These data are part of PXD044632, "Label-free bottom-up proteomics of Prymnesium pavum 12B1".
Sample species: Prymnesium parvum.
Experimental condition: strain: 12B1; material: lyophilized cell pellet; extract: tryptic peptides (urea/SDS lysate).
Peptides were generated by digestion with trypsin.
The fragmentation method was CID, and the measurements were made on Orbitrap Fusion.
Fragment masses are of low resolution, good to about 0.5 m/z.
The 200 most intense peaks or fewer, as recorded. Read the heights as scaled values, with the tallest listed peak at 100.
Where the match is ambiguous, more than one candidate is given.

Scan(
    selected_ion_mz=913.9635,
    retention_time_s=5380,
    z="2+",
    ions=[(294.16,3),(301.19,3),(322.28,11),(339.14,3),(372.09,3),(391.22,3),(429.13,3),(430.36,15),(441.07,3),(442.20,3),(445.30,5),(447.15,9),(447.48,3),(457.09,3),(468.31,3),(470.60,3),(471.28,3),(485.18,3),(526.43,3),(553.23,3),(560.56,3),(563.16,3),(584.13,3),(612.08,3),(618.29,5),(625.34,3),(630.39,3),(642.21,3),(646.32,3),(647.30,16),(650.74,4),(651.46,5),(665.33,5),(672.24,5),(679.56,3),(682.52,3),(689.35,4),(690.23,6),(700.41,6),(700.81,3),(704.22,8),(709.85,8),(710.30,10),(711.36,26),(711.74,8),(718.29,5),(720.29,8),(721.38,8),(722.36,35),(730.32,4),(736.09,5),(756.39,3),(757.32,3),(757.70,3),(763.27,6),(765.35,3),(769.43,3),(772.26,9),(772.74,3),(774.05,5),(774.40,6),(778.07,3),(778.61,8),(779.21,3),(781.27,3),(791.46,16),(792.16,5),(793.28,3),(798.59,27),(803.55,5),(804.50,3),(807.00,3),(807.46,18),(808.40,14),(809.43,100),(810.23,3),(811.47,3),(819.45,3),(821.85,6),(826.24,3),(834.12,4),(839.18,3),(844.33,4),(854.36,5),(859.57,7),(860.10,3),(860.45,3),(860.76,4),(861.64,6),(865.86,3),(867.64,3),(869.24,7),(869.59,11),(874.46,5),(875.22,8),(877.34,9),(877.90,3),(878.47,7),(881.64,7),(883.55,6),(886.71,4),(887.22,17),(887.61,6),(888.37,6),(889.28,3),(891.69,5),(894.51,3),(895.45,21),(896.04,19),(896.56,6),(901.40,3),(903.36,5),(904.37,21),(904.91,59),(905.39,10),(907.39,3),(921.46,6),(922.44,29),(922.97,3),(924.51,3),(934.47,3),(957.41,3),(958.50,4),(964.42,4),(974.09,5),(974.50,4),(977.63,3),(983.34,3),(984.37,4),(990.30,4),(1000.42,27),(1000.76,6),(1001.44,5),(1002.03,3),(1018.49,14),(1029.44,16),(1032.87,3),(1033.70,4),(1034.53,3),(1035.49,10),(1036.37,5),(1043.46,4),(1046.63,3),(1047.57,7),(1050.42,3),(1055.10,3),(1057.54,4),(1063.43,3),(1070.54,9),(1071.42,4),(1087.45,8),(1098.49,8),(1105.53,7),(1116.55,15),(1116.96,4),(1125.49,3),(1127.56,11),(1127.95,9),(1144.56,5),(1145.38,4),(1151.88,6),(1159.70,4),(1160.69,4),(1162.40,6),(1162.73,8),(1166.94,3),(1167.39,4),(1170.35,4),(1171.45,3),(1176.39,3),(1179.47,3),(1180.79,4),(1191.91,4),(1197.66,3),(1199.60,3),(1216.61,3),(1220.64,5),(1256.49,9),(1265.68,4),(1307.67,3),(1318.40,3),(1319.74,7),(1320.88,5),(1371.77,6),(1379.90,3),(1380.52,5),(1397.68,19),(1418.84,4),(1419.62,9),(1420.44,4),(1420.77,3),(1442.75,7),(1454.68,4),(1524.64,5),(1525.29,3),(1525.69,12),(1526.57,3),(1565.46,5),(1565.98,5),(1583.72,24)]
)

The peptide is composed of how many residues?
The peptide is 18 residues long.

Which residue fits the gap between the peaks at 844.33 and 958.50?
Measured gap 114.17 versus residue mass 114.04: a match to asparagine (N).

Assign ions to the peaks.
  430.36 y3
  711.36 y6
  798.59 y7
  1070.54 y10
  1127.56 y11
  1256.49 y12
  1442.75 y14
  700.41 b7
  844.33 b9
  958.50 b10
  1029.44 b11
  1116.55 b12
  1397.68 b15
  1583.72 b16
  1525.69 y15-H2O
  1098.49 b12-H2O
  869.59 y8 or y17-H2O++
  904.91 precursor-H2O++
  1071.42 y10 isotope
  1526.57 y15-H2O isotope

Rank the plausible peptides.
ALVTADEGSNASPLAWPK, probability 0.99

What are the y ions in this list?
y3, y6, y7, y10, y11, y12 and y14.

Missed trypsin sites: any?
Zero.

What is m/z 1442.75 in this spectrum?
m/z 1442.75: y14, the last 14 residues (ADEGSNASPLAWPK), charge 1+.